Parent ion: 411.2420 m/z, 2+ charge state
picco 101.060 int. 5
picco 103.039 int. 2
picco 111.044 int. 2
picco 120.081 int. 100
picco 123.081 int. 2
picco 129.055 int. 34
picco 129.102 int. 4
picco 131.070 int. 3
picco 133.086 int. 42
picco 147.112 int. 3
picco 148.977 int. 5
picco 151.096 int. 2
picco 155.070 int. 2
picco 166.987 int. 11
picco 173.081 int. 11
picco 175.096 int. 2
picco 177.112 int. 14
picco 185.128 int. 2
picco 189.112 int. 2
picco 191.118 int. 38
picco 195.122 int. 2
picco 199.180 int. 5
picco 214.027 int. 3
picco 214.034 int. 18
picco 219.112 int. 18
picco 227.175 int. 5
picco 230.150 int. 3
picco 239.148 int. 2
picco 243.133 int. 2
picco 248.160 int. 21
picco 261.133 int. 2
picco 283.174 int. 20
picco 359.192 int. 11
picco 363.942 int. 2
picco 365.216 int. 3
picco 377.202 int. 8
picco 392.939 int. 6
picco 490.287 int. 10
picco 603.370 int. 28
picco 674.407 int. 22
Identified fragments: [(147.112, "y1 +K"), (248.160, "y2 +T"), (377.202, "y3 +E"), (490.287, "y4 +I"), (603.370, "y5 +L"), (674.407, "y6 +A"), (219.112, "b2 +FA"), (129.102, "y1-H2O"), (230.150, "y2-H2O"), (359.192, "y3-H2O"), (191.118, "a2"), (185.128, "internal-AL"), (199.180, "internal-LI-CO"), (227.175, "internal-LI"), (243.133, "internal-IE"), (120.081, "immonium F")]
Match: FALIETK
Reliability: very strong, 99%
Formula: C39H64N8O11
Calculated mass: 820.4695 Da
Error: -0.0 ppm
Intensity explained: 59%
Cleavages seen: 6 of 6
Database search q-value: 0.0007
Observed mass: 820.469 Da

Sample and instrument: Species: Synechocystis sp. PCC 6803. Digested with trypsin. These spectra were measured on Q Exactive HF. Peaks come from MaxQuant's processed lists, in which most multiply charged fragments are given as 1+.